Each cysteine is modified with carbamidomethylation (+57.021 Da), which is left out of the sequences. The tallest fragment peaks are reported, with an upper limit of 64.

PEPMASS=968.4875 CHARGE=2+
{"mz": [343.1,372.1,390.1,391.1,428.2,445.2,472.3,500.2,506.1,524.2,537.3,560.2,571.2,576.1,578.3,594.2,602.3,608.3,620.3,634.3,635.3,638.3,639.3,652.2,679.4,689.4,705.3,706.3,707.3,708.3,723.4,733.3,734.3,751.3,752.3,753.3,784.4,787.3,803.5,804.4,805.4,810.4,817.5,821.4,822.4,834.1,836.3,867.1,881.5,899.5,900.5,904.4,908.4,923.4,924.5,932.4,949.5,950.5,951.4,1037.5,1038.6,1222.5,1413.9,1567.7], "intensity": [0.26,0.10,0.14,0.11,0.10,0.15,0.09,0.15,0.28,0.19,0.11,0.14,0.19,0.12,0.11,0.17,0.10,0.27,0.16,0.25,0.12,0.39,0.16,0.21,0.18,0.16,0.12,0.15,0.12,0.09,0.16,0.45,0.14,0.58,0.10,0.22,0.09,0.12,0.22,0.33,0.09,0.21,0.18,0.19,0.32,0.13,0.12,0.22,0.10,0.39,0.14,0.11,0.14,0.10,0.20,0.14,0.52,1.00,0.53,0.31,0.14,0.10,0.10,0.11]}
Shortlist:
- VGLVSGGGSGHEPAHAGYVGK (prob. 90%)
Modified residues: none | Calculated monoisotopic mass: 1934.9599 Da | Mass error: +0.3 ppm | Share of listed intensity explained: 20% | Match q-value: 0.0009 | Protein: phosphoenolpyruvate--glycerone phosphotransferase (HNR31_002858, A0A7V9Z8K9) | Location: 47-67 | Organism: Thermaerobacillus caldiproteolyticus | Observed mass: 1934.960 Da
Fragment ions: 899.5 is y9, 1037.5 is b12, 753.3 is b10-H2O, 867.1 is b19²⁺, 817.5 is b18²⁺, 594.2 is y6, 1038.6 is b12 isotope, 908.4 is b11, 900.5 is y9 isotope, 834.1 is y18²⁺, 1567.7 is y17, 881.5 is y9-H2O or y19-H2O²⁺, 428.2 is a5, 1222.5 is y12, 784.4 is y8-H2O or y17²⁺

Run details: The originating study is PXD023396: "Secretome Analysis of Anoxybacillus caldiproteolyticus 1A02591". Taxonomy: Thermaerobacillus caldiproteolyticus. Experimental condition: strain: 1A02591; material: culture supernatant (secretome); medium: casein medium (0.3% casein, 0.2% yeast extract, artificial seawater, pH 7.5); time: 12 h growth at 55°C; extract: TCA/acetone precipitated proteins, trypsin digest; genome: JAEILW000000000. Enzyme: trypsin. Spectra from LTQ Orbitrap Elite, fragmentation method CID. Fragment tolerance: 0.5 m/z.